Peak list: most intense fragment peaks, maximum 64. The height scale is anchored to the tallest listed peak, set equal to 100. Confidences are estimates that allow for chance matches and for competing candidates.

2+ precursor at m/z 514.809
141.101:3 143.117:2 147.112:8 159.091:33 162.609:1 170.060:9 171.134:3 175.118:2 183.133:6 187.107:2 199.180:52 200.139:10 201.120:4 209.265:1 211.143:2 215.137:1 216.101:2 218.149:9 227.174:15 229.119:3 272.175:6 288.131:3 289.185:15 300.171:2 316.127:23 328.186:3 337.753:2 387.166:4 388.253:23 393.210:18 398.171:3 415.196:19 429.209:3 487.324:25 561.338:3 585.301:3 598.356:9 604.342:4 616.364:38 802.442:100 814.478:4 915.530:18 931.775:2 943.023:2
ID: LLWEVVAAK - 99%
Modified residues: none; Backbone bonds with an ion: 8 of 8; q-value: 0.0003; Neutral mass: 1027.603 Da
Peak labels:
141.101 3 ?
143.117 2 ?
147.112 8 y_1
159.091 33 imm(W)
162.609 1 ?
170.060 9 ?
171.134 3 ?
175.118 2 ?
183.133 6 ?
187.107 2 ?
199.180 52 a_2
200.139 10 y_2-H2O
201.120 4 y_2-NH3
209.265 1 ?
211.143 2 ?
215.137 1 ?
216.101 2 ?
218.149 9 y_2
227.174 15 b_2
229.119 3 internal EV
272.175 6 ?
288.131 3 internal WE-CO
289.185 15 y_3
300.171 2 y_6-NH3++
316.127 23 internal WE
328.186 3 internal EVV
337.753 2 ?
387.166 4 ?
388.253 23 y_4
393.210 18 y_7-NH3++
398.171 3 ?
415.196 19 internal WEV
429.209 3 internal LWE
487.324 25 y_5
561.338 3 ?
585.301 3 ?
598.356 9 y_6-H2O
604.342 4 ?
616.364 38 y_6
802.442 100 y_7
814.478 4 ?
915.530 18 y_8
931.775 2 ?
943.023 2 ?

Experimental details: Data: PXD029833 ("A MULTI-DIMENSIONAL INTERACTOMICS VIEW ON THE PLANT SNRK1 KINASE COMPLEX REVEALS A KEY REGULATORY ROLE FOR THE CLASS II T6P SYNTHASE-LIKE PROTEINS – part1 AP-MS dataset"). Sample organism: Arabidopsis thaliana. Protease for the digest: trypsin.